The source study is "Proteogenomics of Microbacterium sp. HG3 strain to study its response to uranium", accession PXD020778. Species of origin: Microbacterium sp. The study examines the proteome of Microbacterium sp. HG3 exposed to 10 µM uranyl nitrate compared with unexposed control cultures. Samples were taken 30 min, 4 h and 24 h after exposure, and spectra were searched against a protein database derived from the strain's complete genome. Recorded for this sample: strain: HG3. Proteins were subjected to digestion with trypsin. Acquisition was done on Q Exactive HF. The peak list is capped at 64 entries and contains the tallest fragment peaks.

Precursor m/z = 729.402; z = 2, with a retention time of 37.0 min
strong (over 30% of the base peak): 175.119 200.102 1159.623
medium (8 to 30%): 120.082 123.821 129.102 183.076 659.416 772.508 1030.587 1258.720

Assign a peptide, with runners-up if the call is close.
AQVEEELKSGVLR (99%)

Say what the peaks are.
mz,ion
200.10,b2
175.12,y1
1159.62,y10
1258.72,y11
1030.59,y9
183.08,b2-NH3
772.51,y7
659.42,y6

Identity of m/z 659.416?
m/z 659.416 is due to y6, that is, the last 6 residues (KSGVLR), charge 1+.

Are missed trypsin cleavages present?
missed=1; after K8.

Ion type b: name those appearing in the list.
b2.

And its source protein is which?
ATP-dependent helicase (F6W70_02595, A0AAD3X352, Microbacterium maritypicum), residues 363 to 375 (not unique: other genes encoding it, 3).